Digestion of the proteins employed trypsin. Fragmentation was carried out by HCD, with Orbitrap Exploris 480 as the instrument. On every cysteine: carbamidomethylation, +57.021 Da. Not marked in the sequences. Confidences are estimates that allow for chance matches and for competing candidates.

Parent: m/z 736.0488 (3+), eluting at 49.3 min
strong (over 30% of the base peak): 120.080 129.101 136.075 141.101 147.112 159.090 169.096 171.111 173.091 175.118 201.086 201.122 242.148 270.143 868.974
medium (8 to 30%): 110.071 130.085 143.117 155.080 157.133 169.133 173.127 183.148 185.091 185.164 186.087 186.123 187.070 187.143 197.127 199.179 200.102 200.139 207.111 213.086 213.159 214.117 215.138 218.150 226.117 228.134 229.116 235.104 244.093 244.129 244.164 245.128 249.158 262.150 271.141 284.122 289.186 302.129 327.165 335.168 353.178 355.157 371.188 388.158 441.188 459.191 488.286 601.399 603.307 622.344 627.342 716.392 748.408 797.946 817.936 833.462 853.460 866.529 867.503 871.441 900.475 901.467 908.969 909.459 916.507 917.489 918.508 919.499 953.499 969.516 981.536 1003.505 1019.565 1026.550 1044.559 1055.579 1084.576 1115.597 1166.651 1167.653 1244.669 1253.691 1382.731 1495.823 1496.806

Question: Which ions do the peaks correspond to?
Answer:
147.11	y1
218.15	y2
289.19	y3
488.29	y5
603.31	y6
716.39	y7
916.51	y9
1044.56	y10
1115.60	y11
622.34	y12 2+
817.94	y15 2+
853.46	y16 2+
917.49	y17 2+
201.09	b2
302.13	b3
129.10	y1-H2O
130.09	y1-NH3
200.14	y2-H2O
201.12	y2-NH3
1026.55	y10-H2O
908.97	y17-NH3 2+
284.12	b3-H2O
355.16	b4-H2O
173.09	a2
214.12	int. AAA
271.14	int. AQA
136.08	immonium Y

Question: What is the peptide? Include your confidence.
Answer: AETAQAYLDKAQSIIDQAAAK
Match probability: 0.99